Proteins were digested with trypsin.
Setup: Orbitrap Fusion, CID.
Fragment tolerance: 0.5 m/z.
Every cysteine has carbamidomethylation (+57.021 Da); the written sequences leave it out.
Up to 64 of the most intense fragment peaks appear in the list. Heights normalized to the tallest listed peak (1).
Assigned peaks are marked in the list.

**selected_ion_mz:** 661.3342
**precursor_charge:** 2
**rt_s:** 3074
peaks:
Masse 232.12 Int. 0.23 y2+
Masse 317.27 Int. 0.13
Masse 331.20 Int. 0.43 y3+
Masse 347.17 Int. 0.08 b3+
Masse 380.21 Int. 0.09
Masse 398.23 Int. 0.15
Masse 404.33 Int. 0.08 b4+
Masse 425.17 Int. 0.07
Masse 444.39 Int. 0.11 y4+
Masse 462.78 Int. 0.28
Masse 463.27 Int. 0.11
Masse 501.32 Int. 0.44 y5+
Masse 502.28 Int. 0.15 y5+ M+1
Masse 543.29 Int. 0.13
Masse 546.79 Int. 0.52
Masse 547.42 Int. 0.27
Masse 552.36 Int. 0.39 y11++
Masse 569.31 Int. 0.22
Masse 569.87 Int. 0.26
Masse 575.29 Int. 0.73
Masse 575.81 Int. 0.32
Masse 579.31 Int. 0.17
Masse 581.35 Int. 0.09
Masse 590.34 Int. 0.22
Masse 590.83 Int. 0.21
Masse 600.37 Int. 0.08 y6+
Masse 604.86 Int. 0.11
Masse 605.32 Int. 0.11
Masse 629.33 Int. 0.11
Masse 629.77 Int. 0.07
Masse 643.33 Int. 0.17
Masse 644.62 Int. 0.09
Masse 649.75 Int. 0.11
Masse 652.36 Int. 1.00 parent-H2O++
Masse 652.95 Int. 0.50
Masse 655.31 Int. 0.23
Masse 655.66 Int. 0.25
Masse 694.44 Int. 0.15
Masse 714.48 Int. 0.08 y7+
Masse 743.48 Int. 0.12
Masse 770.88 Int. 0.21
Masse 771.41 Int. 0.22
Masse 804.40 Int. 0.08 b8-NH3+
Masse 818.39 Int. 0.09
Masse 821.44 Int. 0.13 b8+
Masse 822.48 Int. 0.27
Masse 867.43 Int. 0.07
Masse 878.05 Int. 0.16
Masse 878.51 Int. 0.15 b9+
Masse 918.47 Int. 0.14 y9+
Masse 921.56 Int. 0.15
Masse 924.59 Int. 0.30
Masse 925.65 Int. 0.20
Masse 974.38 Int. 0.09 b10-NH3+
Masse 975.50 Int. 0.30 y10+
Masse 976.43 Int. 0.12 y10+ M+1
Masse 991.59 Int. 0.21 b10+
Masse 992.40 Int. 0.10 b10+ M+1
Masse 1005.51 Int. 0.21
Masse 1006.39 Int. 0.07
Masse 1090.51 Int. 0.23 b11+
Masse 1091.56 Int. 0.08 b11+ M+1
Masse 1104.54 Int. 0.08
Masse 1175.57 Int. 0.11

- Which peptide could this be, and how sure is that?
  1. FAQGGM(ox)NVGIVGR 0.99

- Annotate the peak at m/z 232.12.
  Peak at m/z 232.12, assigned y2+: the last 2 residues (GR), charge 1+.